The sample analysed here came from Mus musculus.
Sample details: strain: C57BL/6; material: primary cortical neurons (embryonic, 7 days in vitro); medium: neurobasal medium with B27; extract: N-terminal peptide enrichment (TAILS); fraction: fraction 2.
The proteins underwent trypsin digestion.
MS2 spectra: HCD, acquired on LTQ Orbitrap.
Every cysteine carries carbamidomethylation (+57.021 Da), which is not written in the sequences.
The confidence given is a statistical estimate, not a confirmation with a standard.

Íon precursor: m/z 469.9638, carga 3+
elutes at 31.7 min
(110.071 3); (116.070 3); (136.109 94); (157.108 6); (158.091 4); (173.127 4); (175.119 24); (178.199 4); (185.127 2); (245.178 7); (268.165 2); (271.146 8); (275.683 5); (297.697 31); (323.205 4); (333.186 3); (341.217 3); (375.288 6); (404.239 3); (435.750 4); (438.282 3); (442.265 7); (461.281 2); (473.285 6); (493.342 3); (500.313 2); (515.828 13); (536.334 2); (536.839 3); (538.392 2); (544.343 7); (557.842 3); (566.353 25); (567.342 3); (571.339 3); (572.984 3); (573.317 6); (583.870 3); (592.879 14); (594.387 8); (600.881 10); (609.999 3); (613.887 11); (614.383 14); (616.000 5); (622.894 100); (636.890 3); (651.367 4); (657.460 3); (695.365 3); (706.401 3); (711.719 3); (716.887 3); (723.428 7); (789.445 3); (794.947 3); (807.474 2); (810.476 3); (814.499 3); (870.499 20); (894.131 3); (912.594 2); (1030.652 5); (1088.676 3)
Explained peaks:
y10 2+: 622.89
a1: 136.11
y5 2+: 297.70
y9 2+: 566.35
y1: 175.12
y7: 870.50
y10-NH3 2+: 614.38
y8 2+: 515.83
y10-H2O 2+: 613.89
y5: 594.39
y6: 723.43
internal LTK[Dimethyl:2H(4)]: 375.29
y1-H2O: 157.11
y8: 1030.65
y7 2+: 435.75
y1-NH3: 158.09
y4: 493.34
y9-NH3 2+: 557.84
b6: 814.50
y3: 333.19
y6-NH3: 706.40
b4: 538.39
Matches:
#1 [Dimethyl:2H(4)]-MLTK[Dimethyl:2H(4)]FETK[Dimethyl:2H(4)]SAR 0.90
Modified residues: a deuterated dimethyl label on the N-terminus, a deuterated dimethyl label on K4 and a deuterated dimethyl label on K8; Calculated mass: 1406.8709 Da; Explained intensity: 70%; Cleavages seen: 9 of 10; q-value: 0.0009; Protein match: Coatomer subunit alpha (Copa, Q8CIE6); Location: 1-11; Species: Mus musculus; Order not shown by the fragments: S9-A10